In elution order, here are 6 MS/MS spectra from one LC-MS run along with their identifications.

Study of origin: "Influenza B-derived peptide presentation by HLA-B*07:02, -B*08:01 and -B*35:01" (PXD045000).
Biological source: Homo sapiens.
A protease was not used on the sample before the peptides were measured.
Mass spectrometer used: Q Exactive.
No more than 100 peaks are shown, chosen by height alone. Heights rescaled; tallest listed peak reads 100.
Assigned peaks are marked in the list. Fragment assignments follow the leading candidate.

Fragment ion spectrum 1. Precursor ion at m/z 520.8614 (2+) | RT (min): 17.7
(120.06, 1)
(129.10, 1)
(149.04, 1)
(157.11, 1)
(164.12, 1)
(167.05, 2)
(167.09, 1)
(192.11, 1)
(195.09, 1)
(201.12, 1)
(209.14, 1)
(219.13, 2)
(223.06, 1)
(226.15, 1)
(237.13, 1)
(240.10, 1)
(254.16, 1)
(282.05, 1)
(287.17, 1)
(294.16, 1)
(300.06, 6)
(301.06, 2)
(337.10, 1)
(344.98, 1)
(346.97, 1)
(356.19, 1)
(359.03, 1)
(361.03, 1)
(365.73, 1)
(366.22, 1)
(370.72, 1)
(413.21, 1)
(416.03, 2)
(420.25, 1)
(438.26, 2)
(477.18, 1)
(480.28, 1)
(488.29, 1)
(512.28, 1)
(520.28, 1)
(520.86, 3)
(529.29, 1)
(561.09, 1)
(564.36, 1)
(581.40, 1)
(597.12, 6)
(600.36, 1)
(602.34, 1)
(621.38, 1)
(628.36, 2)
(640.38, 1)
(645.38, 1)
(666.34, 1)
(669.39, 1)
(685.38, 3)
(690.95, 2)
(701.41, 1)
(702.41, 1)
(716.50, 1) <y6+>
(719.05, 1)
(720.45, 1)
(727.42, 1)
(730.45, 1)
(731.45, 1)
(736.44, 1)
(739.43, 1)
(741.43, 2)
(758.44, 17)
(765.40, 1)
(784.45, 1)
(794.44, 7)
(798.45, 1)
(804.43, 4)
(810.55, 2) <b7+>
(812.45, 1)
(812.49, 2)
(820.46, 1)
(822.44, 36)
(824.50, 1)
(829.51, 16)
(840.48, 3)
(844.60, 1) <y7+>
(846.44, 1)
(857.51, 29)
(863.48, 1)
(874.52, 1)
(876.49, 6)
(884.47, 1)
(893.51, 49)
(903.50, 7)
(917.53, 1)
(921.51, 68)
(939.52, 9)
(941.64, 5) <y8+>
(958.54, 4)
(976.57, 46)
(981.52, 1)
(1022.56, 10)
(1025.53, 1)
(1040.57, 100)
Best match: VPKKKTKVL
How sure: 90%
Likely interfering peptide: RPM[+15.9949]KVGHVT, charge 2, m/z 520.79; its peaks: y1+ = 120.06 | y2+ = 219.13 | b2+ = 254.16 | y3+ = 356.19 | y4+ = 413.21 | b4+ = 529.29 | b5+ = 628.36 | y6+ = 640.38 | b6+ = 685.38 | b7+ = 822.44 | y8+ = 884.47 | b8+ = 921.51

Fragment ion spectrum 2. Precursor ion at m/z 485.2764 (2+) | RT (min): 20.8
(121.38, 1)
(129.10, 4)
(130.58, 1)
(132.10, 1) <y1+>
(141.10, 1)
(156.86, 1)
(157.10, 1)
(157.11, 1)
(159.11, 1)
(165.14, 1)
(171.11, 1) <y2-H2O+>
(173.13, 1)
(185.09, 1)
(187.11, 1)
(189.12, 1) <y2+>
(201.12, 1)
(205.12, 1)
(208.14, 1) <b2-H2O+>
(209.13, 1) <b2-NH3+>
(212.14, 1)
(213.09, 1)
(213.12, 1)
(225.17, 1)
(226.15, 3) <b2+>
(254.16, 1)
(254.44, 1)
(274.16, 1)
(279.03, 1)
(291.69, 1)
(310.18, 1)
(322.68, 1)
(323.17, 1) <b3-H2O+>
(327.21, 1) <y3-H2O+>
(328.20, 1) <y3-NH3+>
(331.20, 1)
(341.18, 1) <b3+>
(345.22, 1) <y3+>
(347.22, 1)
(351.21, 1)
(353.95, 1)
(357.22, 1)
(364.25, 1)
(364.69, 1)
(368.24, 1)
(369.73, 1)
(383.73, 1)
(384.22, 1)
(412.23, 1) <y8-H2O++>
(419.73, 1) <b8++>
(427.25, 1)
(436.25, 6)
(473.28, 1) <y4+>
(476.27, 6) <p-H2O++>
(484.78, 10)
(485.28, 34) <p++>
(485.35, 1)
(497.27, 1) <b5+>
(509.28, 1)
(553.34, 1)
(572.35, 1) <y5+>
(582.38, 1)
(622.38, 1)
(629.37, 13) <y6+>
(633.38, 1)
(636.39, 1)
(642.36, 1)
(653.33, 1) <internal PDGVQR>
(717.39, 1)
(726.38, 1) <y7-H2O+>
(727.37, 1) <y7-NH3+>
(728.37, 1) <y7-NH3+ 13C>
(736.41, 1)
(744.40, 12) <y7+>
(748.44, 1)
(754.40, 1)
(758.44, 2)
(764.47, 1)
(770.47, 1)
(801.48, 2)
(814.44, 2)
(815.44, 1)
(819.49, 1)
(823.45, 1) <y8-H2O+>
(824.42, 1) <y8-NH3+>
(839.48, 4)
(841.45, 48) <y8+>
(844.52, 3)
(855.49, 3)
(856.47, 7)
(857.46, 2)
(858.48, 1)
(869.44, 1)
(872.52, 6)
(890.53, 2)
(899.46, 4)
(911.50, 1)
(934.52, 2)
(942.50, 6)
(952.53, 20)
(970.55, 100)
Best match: KPDGVQRGL
How sure: 99%

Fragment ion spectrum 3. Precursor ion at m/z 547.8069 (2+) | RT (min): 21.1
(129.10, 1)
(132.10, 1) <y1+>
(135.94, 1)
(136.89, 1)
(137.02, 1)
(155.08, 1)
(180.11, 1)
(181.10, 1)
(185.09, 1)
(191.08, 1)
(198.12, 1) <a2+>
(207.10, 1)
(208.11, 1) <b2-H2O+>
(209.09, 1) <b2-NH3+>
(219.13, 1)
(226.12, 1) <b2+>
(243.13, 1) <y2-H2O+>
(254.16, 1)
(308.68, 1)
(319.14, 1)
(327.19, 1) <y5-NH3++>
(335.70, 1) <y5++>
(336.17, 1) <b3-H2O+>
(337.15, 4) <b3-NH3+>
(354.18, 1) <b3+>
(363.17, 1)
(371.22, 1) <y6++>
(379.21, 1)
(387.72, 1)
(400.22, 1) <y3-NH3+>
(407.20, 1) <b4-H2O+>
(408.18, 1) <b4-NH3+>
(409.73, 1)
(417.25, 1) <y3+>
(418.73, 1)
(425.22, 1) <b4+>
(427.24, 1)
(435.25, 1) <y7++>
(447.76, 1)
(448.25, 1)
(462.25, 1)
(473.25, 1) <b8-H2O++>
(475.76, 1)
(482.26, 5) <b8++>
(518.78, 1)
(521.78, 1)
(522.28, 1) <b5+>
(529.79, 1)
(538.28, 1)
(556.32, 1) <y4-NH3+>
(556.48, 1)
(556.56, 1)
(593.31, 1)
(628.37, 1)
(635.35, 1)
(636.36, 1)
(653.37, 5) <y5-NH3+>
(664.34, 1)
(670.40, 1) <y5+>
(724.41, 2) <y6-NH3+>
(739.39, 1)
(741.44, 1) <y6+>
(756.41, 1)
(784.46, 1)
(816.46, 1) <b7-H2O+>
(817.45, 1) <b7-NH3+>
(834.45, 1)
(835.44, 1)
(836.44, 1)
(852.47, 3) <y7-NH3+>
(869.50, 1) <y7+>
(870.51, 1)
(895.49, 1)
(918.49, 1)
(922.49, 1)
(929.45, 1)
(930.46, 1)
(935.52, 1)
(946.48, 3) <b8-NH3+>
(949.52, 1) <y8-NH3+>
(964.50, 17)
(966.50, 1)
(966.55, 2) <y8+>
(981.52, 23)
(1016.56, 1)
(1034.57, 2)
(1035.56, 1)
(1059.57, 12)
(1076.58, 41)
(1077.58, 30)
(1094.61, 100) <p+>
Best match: QPQAPRREI
How sure: 90%

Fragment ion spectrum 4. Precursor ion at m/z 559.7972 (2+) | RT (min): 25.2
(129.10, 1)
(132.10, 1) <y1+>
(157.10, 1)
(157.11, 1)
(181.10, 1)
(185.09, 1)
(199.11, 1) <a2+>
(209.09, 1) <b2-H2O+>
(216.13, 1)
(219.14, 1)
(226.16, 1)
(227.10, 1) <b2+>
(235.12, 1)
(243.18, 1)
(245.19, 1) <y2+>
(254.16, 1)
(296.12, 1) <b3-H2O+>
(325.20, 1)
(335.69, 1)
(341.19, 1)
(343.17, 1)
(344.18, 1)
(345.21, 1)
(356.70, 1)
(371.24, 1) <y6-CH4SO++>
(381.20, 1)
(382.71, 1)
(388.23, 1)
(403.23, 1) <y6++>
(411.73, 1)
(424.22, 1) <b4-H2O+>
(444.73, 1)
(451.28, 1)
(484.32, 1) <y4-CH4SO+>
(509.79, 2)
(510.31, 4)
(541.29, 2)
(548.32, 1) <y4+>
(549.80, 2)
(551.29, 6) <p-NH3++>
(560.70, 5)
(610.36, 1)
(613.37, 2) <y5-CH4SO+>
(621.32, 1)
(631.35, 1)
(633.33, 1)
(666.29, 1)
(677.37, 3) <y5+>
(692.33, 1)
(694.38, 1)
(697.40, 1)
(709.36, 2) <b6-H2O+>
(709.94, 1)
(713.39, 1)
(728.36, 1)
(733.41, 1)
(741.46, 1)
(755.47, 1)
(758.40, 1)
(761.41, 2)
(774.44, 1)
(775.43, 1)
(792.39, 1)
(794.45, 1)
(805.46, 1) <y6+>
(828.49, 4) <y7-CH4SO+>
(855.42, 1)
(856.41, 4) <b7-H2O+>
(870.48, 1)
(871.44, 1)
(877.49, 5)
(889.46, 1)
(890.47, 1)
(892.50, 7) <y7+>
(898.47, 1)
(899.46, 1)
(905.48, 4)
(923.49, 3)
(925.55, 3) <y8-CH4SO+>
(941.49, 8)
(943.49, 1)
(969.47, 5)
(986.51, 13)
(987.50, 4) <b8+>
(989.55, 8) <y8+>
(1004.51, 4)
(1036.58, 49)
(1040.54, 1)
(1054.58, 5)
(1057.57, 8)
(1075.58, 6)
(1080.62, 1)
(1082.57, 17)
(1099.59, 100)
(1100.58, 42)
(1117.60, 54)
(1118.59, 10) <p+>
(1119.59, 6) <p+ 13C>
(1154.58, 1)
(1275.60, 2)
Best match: EPSKERM[+15.9949]LL
How sure: 90%

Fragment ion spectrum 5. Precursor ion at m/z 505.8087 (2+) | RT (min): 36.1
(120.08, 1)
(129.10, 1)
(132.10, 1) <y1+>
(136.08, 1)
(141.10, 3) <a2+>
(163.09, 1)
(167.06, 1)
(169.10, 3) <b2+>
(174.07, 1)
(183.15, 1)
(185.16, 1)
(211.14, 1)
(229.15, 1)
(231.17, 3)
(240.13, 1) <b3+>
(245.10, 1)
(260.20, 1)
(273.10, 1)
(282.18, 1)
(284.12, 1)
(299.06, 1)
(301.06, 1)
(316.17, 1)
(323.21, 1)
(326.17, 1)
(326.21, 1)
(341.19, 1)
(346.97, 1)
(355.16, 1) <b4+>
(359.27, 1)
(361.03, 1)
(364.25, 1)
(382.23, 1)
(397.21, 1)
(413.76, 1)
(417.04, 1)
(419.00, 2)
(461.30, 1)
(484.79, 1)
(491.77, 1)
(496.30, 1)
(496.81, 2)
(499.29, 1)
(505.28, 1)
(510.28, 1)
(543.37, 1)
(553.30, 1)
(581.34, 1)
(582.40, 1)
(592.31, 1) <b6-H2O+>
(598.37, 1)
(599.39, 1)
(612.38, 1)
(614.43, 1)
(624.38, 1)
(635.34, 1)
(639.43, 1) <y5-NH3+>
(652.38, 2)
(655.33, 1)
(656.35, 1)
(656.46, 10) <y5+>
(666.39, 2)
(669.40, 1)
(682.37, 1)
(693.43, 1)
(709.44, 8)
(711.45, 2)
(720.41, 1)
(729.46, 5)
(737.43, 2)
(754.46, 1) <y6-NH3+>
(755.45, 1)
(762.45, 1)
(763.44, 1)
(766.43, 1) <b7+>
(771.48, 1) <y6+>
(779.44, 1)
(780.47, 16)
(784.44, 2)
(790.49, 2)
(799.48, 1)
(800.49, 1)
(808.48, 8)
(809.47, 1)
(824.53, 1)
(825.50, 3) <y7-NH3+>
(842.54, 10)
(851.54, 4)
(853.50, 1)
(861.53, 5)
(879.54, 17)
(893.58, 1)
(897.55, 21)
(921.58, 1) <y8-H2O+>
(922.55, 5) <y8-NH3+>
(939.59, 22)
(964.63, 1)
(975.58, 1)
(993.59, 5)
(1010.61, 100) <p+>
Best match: APADVRRLL
How sure: 90%
Likely interfering peptide: APLDRVKVL, charge 2, m/z 505.82; its peaks: y2+ = 231.17 | b3+ = 282.18 | y3+ = 359.27 | b4+ = 397.21 | y5+ = 614.43 | b6+ = 652.38 | y6+ = 729.46 | b7+ = 780.47 | y7+ = 842.54 | b8+ = 879.54 | y8+ = 939.59

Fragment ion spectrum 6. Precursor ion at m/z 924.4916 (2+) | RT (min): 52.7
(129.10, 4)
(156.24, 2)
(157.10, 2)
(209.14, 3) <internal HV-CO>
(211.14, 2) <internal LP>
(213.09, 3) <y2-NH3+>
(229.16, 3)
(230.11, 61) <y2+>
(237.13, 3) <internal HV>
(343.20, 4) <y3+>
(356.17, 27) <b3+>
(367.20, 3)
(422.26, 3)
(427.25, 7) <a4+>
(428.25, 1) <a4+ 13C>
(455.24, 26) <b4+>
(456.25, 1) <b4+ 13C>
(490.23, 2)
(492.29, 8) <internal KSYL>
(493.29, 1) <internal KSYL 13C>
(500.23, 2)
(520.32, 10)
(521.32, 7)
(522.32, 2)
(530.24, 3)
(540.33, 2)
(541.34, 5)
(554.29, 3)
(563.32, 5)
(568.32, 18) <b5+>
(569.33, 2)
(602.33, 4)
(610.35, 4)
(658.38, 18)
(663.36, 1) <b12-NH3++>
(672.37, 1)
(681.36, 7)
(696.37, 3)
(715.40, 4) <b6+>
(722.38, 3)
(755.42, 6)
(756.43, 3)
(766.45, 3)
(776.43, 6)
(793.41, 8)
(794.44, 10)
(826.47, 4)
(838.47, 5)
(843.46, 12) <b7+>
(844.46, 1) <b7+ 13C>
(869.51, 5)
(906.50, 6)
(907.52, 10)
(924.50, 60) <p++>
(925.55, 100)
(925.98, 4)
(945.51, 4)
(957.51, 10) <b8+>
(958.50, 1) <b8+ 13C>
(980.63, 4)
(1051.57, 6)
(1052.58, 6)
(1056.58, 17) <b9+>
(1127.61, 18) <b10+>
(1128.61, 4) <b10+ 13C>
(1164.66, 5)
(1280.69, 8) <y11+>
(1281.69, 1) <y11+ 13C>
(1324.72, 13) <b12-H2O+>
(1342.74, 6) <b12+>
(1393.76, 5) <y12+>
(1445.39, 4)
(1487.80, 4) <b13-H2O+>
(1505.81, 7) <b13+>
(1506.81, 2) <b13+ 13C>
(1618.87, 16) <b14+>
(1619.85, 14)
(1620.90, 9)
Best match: FAHVIFQNVAKSYLPN
How sure: 99%